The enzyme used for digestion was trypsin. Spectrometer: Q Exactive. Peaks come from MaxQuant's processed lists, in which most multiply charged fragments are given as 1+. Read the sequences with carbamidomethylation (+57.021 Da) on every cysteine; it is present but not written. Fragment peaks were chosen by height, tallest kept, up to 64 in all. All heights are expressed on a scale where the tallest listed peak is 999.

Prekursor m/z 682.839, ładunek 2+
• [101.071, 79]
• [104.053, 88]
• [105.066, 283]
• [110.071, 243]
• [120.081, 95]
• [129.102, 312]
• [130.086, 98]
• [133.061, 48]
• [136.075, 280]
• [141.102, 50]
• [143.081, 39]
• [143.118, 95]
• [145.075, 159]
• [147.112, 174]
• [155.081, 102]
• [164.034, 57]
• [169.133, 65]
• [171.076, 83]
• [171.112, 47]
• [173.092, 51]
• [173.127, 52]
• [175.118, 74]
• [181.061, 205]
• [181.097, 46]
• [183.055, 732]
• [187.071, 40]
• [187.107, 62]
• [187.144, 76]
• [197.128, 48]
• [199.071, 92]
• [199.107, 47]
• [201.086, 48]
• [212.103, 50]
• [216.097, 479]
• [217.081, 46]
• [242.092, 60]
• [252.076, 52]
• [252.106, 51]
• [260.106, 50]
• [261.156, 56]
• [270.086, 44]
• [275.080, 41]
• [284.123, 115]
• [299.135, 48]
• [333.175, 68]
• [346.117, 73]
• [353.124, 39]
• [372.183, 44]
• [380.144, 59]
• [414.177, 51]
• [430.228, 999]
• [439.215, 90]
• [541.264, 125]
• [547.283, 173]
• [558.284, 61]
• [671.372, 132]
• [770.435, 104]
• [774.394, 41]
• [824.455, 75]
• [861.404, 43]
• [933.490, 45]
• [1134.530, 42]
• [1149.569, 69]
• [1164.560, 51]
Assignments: 147.112 y1 +K; 333.175 y3 +GE; 430.228 y4 +P; 558.284 y5 +Q; 671.372 y6 +L; 770.435 y7 +V; 933.490 y8 +Y; 1149.569 y10 +TD; 216.097 b2 +SQ; 129.102 y1-H2O; 130.086 y1-NH3; 541.264 y5-NH3; 199.071 b2-NH3; 299.135 b3-H2O; 284.123 int PGE; 380.144 int TDY; 101.071 imm. Q; 136.075 imm. Y
Peptide: SQTDYVLQPGEK, 99%
Modifications: none | Share of listed intensity explained: 45%